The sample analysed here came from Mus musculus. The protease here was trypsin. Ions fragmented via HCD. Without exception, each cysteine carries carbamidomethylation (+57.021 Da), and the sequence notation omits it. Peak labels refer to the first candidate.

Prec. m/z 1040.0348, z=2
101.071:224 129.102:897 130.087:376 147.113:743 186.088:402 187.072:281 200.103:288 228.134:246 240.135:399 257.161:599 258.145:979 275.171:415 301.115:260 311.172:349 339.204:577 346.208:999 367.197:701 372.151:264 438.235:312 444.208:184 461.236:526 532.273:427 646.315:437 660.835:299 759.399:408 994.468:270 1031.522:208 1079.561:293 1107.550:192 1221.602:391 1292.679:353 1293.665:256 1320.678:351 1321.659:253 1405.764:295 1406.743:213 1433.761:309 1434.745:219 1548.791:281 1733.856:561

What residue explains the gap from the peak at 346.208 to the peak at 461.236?
The gap amounts to 115.028; the matching residue is aspartate (D) at residue mass 115.027.

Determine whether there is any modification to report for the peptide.
Yes, the following: cyclisation to pyroglutamate on the N-terminus.

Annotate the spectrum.
147.113 → y1 +K
275.171 → y2 +Q
346.208 → y3 +A
461.236 → y4 +D
532.273 → y5 +A
646.315 → y6 +N
759.399 → y7 +L
367.197 → b4
438.235 → b5 +A
994.468 → b10
1107.550 → b11 +I
1221.602 → b12 +N
660.835 → b13 2+ +V
1433.761 → b14 +L
1733.856 → b17 +NAD
129.102 → y1-H2O
130.087 → y1-NH3
257.161 → y2-H2O
258.145 → y2-NH3
444.208 → y4-NH3
339.204 → a4
1079.561 → a11
1031.522 → precursor-NH3 2+
186.088 → internal NA
187.072 → internal AD
200.103 → internal AQ
228.134 → internal NI
301.115 → internal NAD
372.151 → internal NADA
101.071 → Imm-Q

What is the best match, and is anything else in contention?
[-17.0265]-QAALAGNDRNINVLNADAQK
Confidence in the match: 99%